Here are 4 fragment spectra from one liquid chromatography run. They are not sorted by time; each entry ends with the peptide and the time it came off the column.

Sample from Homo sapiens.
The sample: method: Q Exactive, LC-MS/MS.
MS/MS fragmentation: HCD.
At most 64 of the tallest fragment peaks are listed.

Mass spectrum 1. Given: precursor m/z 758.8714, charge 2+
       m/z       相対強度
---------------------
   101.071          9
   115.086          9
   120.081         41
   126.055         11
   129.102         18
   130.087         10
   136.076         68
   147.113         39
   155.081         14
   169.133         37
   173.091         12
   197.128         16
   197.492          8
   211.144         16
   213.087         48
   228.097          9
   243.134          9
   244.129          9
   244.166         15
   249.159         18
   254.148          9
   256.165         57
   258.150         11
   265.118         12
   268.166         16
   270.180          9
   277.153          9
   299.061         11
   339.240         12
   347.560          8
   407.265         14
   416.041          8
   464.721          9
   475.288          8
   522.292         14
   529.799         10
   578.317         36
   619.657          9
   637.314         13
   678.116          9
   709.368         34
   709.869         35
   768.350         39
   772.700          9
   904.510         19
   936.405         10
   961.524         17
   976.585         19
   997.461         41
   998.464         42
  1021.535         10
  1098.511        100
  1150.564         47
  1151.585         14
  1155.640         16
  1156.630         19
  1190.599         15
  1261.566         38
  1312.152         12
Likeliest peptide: AAIYTTQMDDFLK (confidence 0.99)
Ion assignments:
ion	m/z
Q immonium	101.071
a2	115.086
F immonium	120.081
y1-18	129.102
y1-17	130.087
Y immonium	136.076
y1	147.113
b3	256.165
y3	407.265
y4	522.292
y5	637.314
y6	768.350
y8	997.461
y8 13C	998.464
y9	1098.511
y10	1261.566
Retention time: 141.6 min

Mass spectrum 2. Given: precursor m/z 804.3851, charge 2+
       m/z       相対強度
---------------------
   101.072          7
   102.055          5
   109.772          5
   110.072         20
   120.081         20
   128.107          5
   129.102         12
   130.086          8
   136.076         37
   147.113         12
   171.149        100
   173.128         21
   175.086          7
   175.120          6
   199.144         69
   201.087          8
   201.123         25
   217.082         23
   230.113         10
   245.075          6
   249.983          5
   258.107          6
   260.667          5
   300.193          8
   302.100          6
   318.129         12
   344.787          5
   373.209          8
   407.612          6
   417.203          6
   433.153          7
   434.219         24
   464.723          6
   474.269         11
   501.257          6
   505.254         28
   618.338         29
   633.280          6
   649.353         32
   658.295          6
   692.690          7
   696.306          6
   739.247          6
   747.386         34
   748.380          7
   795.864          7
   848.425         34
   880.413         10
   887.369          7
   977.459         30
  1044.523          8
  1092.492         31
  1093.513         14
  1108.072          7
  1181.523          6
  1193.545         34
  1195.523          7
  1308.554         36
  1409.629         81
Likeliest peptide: VVTDTDETELARQM (confidence 0.99)
Ion assignments:
ion	m/z
Q immonium	101.072
E immonium	102.055
a2	171.149
int VT-28	173.128
b2	199.144
int VT	201.123
int TD	217.082
int DE	245.075
b3	300.193
int TDT	318.129
int TDTD	433.153
y3	434.219
y4	505.254
y5	618.338
y12-18(2+)	696.306
y6	747.386
precursor-17(2+)	795.864
y7	848.425
y8	977.459
y9	1092.492
y10	1193.545
y11	1308.554
y12	1409.629
Retention time: 69.3 min

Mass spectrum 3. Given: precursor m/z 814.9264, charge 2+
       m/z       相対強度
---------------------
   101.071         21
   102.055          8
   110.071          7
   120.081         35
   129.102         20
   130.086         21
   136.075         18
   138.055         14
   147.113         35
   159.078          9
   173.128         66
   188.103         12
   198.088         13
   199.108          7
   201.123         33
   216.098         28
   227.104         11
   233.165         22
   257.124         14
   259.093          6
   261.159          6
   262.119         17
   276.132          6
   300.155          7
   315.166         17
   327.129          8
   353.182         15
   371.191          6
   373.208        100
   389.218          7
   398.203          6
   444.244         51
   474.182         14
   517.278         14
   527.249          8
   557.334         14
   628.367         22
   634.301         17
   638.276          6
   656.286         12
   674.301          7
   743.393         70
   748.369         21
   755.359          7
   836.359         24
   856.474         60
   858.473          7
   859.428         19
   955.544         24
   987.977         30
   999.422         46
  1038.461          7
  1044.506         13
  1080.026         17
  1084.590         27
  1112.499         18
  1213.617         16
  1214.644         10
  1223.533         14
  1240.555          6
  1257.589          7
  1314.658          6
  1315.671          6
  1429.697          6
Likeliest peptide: SINTEEVIN(deam)AIAPEK (confidence 0.99)
Ion assignments:
ion	m/z
E immonium	102.055
y1-18	129.102
y1-17	130.086
y1	147.113
a2	173.128
int NT-28	188.103
int NT-18	198.088
int PE-28	199.108
b2	201.123
int NT	216.098
int PE	227.104
int EE	259.093
int IN(deam)A	300.155
b3	315.166
int N(deam)AIA	371.191
y3	373.208
b4-18	398.203
y4	444.244
int NTEE	474.182
b5-18	527.249
y5	557.334
y6	628.367
b6-18	656.286
b6	674.301
y7	743.393
b7-18	755.359
y8	856.474
y9	955.544
y10	1084.590
y11	1213.617
Retention time: 84.5 min

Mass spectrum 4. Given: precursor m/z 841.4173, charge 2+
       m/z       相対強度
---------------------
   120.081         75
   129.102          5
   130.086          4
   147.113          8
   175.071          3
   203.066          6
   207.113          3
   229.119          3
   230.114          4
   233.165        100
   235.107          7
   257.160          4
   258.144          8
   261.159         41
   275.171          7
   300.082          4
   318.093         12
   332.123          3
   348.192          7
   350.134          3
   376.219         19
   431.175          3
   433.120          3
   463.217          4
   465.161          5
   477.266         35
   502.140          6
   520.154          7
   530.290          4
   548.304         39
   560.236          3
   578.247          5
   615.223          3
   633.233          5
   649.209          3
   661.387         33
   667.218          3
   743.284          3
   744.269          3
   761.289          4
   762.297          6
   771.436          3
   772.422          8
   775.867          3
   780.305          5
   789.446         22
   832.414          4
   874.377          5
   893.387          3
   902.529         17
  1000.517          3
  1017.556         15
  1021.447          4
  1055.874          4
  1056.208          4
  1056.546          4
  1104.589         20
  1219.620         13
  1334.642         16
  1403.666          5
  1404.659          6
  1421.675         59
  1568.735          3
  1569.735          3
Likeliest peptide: LFSDDSDLQLATTQK (confidence 0.99)
Ion assignments:
ion	m/z
F immonium	120.081
y1-18	129.102
y1-17	130.086
y1	147.113
int SD-28	175.071
int SD	203.066
int FS-28	207.113
int DL	229.119
int TQ	230.114
a2	233.165
int FS	235.107
y2-18	257.160
y2-17	258.144
b2	261.159
y2	275.171
int SDD-18	300.082
int SDD	318.093
int FSD-18	332.123
b3	348.192
int FSD	350.134
y3	376.219
int DSDL	431.175
int DDSD	433.120
b4	463.217
int FSDD	465.161
y4	477.266
y5-18	530.290
y5	548.304
b5-18	560.236
b5	578.247
y6	661.387
b7-18	762.297
y7-18	771.436
y7-17	772.422
y14-18(2+)	775.867
b7	780.305
y7	789.446
precursor-18(2+)	832.414
b8	893.387
y8	902.529
y9	1017.556
b9	1021.447
y10	1104.589
y11	1219.620
y12	1334.642
y13-18	1403.666
y13-17	1404.659
y13	1421.675
y14	1568.735
y14 13C	1569.735
Retention time: 94.3 min